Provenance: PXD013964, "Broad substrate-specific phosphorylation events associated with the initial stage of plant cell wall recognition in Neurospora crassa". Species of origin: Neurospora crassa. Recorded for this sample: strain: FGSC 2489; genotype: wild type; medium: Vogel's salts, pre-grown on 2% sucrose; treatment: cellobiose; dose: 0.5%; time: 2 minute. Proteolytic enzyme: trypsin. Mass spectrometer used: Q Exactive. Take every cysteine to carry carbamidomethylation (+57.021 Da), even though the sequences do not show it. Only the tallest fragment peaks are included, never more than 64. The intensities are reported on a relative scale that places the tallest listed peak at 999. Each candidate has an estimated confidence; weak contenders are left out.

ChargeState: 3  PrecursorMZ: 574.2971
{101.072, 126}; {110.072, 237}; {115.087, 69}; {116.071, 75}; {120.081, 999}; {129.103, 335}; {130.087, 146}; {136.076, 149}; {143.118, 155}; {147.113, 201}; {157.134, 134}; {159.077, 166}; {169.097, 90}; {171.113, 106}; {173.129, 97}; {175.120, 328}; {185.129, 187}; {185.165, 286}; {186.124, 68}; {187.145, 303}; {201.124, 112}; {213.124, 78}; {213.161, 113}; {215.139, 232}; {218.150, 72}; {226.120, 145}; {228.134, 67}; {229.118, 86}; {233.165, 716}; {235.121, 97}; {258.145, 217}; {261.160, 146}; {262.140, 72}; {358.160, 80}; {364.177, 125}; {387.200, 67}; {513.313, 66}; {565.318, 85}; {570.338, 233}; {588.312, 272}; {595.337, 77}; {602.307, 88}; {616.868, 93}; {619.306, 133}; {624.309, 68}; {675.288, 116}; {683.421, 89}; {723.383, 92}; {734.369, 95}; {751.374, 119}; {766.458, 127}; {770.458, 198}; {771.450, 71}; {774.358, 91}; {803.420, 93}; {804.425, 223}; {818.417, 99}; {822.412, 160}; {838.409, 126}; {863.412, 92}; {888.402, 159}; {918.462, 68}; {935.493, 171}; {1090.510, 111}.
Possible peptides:
#1 FISAVLGDNGKGSNVDK [near certain]
Precursor error: -5.6 ppm
Matched intensity: 36%
Backbone bonds with an ion: 8 of 16
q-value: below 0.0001
Source protein: Profilin (NCU06397, V5IQ46)
Location: 46-62
Protein's organism: Neurospora crassa
Neutral mass: 1719.869 Da
Order taken from the database: F1-I2, S3-V5, G7-D8, G10-K11, G12-V15
Labelled peaks: 120.081 is imm F, 233.165 is a2, 129.103 is y1-H2O, 804.425 is y8, 258.145 is int(SAV), 147.113 is y1, 130.087 is y1-NH3, 261.160 is b2, 619.306 is y6, 1090.510 is y11, 803.420 is b8, 602.307 is y12++, 262.140 is y2, 918.462 is y9, 387.200 is int(KGSN)